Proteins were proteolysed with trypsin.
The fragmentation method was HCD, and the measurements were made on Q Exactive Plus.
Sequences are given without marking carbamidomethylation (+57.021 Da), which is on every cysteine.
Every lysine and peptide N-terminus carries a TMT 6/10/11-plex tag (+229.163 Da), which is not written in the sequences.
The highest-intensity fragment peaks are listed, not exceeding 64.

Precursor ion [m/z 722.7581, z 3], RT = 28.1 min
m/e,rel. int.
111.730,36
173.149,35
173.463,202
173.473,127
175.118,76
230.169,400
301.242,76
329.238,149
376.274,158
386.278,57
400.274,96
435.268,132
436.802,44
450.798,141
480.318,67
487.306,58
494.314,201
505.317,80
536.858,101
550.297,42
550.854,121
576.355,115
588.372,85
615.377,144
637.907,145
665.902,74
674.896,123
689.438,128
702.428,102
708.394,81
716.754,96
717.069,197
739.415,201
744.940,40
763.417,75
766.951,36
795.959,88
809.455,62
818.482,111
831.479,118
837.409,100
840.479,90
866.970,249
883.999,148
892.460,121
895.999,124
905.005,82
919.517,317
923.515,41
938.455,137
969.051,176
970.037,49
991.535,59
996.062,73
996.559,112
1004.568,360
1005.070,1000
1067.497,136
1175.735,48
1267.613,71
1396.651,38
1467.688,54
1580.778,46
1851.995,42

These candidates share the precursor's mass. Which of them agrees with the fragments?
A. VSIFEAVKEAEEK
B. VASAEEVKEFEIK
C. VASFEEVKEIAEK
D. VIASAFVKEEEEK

Select C (VASFEEVKEIAEK). b and y ion matches: 7 for A, 8 for B, 24 for C and 13 for D.

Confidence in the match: 99%
Assigned peaks:
* 230.169 = cleaved tag
* 301.242 = a1
* 329.238 = b1
* 376.274 = y1
* 400.274 = b2
* 487.306 = b3
* 505.317 = y2
* 576.355 = y3
* 588.372 = y6²⁺
* 637.907 = y7²⁺
* 674.896 = b8²⁺
* 689.438 = y4
* 702.428 = y8²⁺
* 716.754 = precursor-H2O³⁺
* 739.415 = b9²⁺
* 763.417 = b5
* 766.951 = y9²⁺
* 795.959 = b10²⁺
* 818.482 = y5
* 831.479 = b11²⁺
* 840.479 = y10²⁺
* 883.999 = y11²⁺
* 892.460 = b6
* 895.999 = b12²⁺
* 919.517 = y12²⁺
* 991.535 = b7
* 1175.735 = y6